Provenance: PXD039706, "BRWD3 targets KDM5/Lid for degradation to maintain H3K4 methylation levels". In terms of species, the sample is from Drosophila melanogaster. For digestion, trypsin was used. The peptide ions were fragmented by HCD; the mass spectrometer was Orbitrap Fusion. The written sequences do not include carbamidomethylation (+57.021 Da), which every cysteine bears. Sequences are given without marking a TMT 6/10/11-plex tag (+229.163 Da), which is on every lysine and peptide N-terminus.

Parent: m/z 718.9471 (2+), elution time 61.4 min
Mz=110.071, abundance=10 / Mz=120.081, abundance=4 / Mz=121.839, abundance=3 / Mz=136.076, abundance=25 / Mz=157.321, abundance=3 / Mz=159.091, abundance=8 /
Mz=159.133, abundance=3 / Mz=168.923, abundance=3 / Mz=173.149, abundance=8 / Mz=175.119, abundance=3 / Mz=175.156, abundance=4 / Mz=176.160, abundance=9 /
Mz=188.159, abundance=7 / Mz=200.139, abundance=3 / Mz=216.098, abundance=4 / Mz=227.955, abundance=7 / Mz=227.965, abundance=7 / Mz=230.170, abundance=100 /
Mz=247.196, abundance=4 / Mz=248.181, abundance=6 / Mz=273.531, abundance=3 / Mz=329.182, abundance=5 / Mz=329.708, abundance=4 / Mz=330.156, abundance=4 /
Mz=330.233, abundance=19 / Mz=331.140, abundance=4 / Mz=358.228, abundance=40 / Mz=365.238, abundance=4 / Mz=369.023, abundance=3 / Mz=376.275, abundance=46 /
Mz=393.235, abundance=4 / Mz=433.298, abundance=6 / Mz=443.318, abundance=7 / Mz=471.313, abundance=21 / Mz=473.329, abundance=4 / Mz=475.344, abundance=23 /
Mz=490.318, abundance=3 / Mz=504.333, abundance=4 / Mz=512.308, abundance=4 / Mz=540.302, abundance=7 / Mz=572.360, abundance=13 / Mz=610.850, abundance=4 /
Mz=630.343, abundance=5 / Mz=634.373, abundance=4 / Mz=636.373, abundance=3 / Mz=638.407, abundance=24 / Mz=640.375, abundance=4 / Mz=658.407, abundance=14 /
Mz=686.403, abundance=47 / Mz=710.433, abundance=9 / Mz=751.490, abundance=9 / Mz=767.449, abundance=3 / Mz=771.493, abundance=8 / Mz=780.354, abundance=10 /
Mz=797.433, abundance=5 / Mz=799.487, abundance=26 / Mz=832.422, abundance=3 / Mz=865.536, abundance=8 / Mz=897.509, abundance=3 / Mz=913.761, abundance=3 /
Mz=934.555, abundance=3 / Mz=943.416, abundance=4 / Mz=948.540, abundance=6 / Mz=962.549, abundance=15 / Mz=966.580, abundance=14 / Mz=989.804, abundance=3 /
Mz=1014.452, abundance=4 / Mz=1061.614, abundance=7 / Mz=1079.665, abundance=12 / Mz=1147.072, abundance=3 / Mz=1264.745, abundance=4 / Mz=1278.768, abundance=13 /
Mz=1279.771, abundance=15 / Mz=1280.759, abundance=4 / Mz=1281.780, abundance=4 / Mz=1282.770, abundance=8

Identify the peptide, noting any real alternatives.
QLTNIYVK, very high

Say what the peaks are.
230.170 whole tag, 686.403 b4, 376.275 y1, 358.228 b1, 799.487 b5, 136.076 immonium Y, 638.407 y3, 475.344 y2, 471.313 b2, 330.233 a1, 962.549 b6, 658.407 a4, 966.580 y6, 572.360 b3, 1079.665 y7, 751.490 y4, 710.433 precursor-17^2+, 771.493 a5, 865.536 y5, 1061.614 b7, 443.318 a2, 329.182 internal LTN, 216.098 internal TN, 934.555 a6

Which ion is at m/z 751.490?
m/z 751.490 = y4; the last 4 residues (IYVK), charge 1+.